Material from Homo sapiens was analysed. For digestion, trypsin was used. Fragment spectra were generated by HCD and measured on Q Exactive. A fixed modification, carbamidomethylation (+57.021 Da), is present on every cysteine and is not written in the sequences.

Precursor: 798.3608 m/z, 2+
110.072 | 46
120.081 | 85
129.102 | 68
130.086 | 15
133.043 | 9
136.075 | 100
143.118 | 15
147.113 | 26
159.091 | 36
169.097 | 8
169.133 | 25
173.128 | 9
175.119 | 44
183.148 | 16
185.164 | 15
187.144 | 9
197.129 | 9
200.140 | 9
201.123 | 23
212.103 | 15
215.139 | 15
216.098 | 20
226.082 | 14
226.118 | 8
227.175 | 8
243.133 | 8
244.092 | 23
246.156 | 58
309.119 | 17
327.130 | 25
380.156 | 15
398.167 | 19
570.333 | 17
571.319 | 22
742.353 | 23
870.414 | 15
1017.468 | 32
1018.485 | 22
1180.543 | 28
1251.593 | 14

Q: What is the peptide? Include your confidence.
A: ENTAYFQFFSDAR (prob. 99%)

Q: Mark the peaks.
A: 175.119 -> y1 | 246.156 -> y2 | 742.353 -> y6 | 870.414 -> y7 | 1017.468 -> y8 | 1180.543 -> y9 | 1251.593 -> y10 | 244.092 -> b2 | 226.082 -> b2-H2O | 327.130 -> b3-H2O | 398.167 -> b4-H2O | 216.098 -> a2 | 120.081 -> imm. F | 136.075 -> imm. Y

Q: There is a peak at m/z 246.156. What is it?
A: The signal at m/z 246.156 is annotated y2: the last 2 residues (AR), charge 1+.

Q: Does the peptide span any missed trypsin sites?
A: There are none.

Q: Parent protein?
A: Microtubule-actin cross-linking factor 1, isoforms 1/2/3/4/5 (MACF1, Q9UPN3), residues 784 to 796.

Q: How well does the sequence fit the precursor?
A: Computed m/z 798.3599, giving +1.1 ppm error.